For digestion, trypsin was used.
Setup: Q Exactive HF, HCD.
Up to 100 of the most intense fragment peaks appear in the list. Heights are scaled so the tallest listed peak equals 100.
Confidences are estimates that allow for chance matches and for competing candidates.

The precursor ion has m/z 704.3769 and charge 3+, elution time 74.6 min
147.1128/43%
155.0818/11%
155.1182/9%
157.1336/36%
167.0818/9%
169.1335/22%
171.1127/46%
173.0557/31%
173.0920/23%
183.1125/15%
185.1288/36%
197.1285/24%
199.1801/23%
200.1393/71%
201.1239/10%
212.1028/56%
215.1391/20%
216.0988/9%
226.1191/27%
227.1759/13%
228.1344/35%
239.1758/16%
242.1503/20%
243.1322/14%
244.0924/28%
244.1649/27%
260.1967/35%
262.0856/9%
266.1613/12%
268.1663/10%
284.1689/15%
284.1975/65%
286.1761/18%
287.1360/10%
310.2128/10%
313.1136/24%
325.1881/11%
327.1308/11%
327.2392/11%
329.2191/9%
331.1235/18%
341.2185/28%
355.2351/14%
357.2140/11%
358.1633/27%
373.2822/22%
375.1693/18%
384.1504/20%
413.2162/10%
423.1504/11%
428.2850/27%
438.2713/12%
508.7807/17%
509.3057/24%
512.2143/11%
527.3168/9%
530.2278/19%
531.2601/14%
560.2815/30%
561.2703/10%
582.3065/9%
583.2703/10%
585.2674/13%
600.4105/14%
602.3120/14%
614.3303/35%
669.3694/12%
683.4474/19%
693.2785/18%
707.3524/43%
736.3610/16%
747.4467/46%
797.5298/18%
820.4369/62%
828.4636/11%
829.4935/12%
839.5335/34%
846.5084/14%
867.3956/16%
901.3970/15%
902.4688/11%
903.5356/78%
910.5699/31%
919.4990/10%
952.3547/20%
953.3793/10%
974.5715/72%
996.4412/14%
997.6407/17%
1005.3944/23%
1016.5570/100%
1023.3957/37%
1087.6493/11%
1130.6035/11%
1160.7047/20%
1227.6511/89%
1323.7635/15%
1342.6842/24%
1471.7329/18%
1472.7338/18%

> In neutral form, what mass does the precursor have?
2110.109 Da, found by subtracting 1.00728 from the m/z and multiplying the difference by 3.

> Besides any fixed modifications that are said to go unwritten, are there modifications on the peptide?
Nope.

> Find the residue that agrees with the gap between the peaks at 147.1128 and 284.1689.
The distance between the peaks is 137.0561, which fits the residue mass of histidine (H), 137.0589.

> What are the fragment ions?
- 147.1128: y1
- 284.1689: y2
- 413.2162: y3
- 560.2815: y4
- 707.3524: y5
- 820.4369: y6
- 919.4990: y7
- 1016.5570: y8
- 508.7807: y8 2+
- 1130.6035: y9
- 1227.6511: y10
- 614.3303: y10 2+
- 1342.6842: y11
- 1471.7329: y12
- 736.3610: y12 2+
- 171.1127: b2
- 284.1975: b3
- 355.2351: b4
- 527.3168: b6
- 266.1613: y2-H2O
- 902.4688: y7-NH3
- 438.2713: b5-H2O
- 509.3057: b6-H2O
- 327.2392: a4
- 268.1663: internal LAT-H2O
- 286.1761: internal LAT
- 310.2128: internal PVL
- 327.1308: internal DPN
- 357.2140: internal LATA
- 358.1633: internal IED
- 1472.7338: y12 M+1

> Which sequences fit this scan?
GLLATAIEDPNPVLFFEHK (prob. 0.99)
Another precursor seems to contribute: DGASAQYGSDAIAGVM[Oxidation]NIILK, charge 3, m/z 704.02; its peaks: b2 173.0557, b3 244.0924, y2 260.1967, b4 331.1235, y3 373.2822, y5 600.4105, y6 747.4467, y7 846.5084, y8 903.5356, y9 974.5715, b11 1023.3957, y10 1087.6493